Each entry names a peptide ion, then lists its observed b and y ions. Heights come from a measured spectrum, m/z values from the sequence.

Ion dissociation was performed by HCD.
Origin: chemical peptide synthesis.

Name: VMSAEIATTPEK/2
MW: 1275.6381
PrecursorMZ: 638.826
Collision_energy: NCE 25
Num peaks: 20
147.1128 2 y1
231.1162 36 b2
318.1482 10 b3
373.2082 21 y3
389.1853 3 b4
474.2558 11 y4
518.2279 7 b5
523.7719 2 y10 2+
575.3035 13 y5
589.2921 7 y11 2+
631.3120 4 b6
646.3406 32 y6
702.3491 2 b7
759.4247 26 y7
803.3968 1 b8
888.4673 23 y8
904.4445 1 b9
959.5044 17 y9
1046.5364 100 y10
1177.5769 8 y11

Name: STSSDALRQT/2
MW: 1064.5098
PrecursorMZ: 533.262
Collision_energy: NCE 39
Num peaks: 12
120.0655 6 y1
189.0870 49 b2
248.1241 6 y2
404.2252 29 y3
439.2223 2 y8 2+
517.3093 32 y4
588.3464 80 y5
703.3734 48 y6
790.4053 50 y7
818.4003 3 b8
877.4374 100 y8
978.4850 2 y9

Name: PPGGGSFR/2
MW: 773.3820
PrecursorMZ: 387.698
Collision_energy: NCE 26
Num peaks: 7
175.1190 4 y1
195.1128 2 b2
339.1719 100 y7 2+
466.2408 1 y4
523.2623 9 y5
580.2838 45 y6
677.3365 77 y7

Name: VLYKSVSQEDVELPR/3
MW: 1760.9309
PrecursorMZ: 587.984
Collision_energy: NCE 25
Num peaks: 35
175.1190 4 y1
213.1598 53 b2
272.1717 24 y2
307.1870 7 y5 2+
364.7005 2 y6 2+
376.2231 3 b3
385.2558 32 y3
389.2289 1 b7 2+
429.2218 1 y7 2+
453.2582 4 b8 2+
493.2511 3 y8 2+
504.3181 2 b4
514.2984 88 y4
517.7795 5 b9 2+
536.7671 3 y9 2+
575.2930 20 b10 2+
591.3501 3 b5
613.3668 37 y5
624.8271 2 b11 2+
689.3484 2 b12 2+
690.4185 9 b6
693.8648 10 y12 2+
728.3937 52 y6
775.3965 100 y13 2+
777.4505 9 b7
794.4169 2 b14 2+
831.9385 20 y14 2+
857.4363 27 y7
905.5091 8 b8
985.4949 2 y8
1034.5516 3 b9
1072.5270 4 y9
1149.5786 15 b10
1171.5953 1 y10
1258.6273 5 y11

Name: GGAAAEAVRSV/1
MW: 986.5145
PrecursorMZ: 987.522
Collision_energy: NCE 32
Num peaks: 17
186.0873 14 b3
205.1183 5 y2
257.1244 32 b4
328.1616 41 b5
361.2194 20 y3
457.2041 50 b6
460.2878 14 y4
528.2413 70 b7
531.3250 100 y5
627.3097 34 b8
660.3675 9 y6
731.4046 7 y7
783.4108 70 b9
802.4418 9 y8
870.4428 16 b10
873.4789 5 y9
930.5003 5 y10

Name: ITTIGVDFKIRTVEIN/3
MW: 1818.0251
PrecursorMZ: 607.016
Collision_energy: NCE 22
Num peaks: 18
133.0608 16 y1
215.1390 26 b2
246.1448 3 y2
316.1867 2 b3
375.1874 1 y3
429.2708 2 b4
560.3297 9 y9 2+
667.3774 2 y11 2+
673.3956 1 b12 2+
695.8881 26 y12 2+
700.3876 1 b7
722.9297 2 b13 2+
752.4301 14 y13 2+
787.4510 14 b14 2+
802.9540 100 y14 2+
843.9931 21 b15 2+
844.4887 18 y7
853.4778 41 y15 2+

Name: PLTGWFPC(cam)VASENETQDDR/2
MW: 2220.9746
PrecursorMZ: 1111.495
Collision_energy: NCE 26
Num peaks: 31
175.1190 8 y1
211.1441 6 b2
290.1459 14 y2
312.1918 13 b3
369.2133 12 b4
405.1729 5 y3
533.2314 5 y4
555.2925 45 b5
634.2791 10 y5
702.3610 100 b6
760.8177 22 y13 2+
763.3217 4 y6
799.4138 3 b7
834.3519 18 y14 2+
877.3646 10 y7
927.3916 5 y15 2+
955.9023 6 y16 2+
959.4444 5 b8
1006.4072 25 y8
1058.5128 13 b9
1062.9681 4 y18 2+
1093.4392 27 y9
1129.5499 11 b10
1164.4763 30 y10
1216.5819 2 b11
1263.5448 7 y11
1345.6245 3 b12
1423.5754 6 y12
1520.6282 99 y13
1588.7101 3 b14
1667.6965 19 y14

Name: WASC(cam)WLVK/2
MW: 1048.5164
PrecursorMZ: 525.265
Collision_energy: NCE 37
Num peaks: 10
147.1128 93 y1
246.1812 74 y2
258.1237 26 b2
345.1557 8 b3
359.2653 48 y3
505.1864 28 b4
545.3446 31 y4
705.3752 25 y5
792.4073 100 y6
863.4444 94 y7

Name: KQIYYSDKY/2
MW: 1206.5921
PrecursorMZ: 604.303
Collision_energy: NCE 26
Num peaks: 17
182.0812 36 y1
257.1608 21 b2
310.1761 50 y2
370.2449 57 b3
425.2031 14 y3
512.2351 33 y4
513.7664 12 b8 2+
533.3082 36 b4
540.2559 7 y8 2+
675.2985 40 y5
696.3715 40 b5
783.4036 24 b6
838.3618 60 y6
898.4305 100 b7
951.4458 86 y7
1026.5255 26 b8
1079.5044 67 y8